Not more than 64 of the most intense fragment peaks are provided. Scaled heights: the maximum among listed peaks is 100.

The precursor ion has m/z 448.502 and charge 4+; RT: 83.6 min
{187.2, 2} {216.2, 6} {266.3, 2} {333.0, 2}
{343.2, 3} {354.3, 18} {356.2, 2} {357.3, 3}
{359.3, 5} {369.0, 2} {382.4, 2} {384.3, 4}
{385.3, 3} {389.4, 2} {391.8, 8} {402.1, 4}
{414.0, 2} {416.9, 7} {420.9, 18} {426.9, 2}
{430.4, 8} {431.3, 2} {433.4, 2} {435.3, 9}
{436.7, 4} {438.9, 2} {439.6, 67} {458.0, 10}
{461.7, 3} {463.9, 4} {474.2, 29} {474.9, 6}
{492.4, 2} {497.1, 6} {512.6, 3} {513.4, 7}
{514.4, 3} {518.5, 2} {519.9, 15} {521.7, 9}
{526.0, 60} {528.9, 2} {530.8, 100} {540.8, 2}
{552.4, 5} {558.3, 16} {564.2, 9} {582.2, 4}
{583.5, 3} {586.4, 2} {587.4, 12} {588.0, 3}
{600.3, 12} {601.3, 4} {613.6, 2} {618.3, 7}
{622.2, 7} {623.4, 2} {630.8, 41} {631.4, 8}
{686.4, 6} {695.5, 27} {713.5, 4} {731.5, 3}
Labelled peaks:
474.2 → y7^2
530.8 → y8^2 +L
354.3 → y8^3
587.4 → y9^2 +L
630.8 → y10^2 +S
695.5 → y11^2 +E
526.0 → y13^3 +SV
216.2 → b2 +TN
402.1 → b4 +SV
618.3 → b6 +ES
731.5 → b7 +L
600.3 → b6-18
564.2 → y14^3 or y4-17
Shortlist:
* TNSVESLLDDK[Label:13C(6)15N(2)]FIR[Label:13C(6)15N(4)]K[Label:13C(6)15N(2)], 99%
PTMs: a heavy SILAC label on K11, a heavy SILAC label on R14 and a heavy SILAC label on K15 | Formula: C59[13C]18H129N13[15N]8O26 | Theoretical neutral mass: 1789.9784 Da | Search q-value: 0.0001 | From protein: Probable glycine dehydrogenase (decarboxylating) subunit 2 (gcvPB, A6QH79) | Position in protein: 29-43 | Species: Staphylococcus aureus

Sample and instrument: Sample origin: Staphylococcus aureus subsp. aureus str. Newman. The peptides come from proteins digested with trypsin. Fragmentation type: CID. Fragment masses are of low resolution, good to about 0.5 m/z.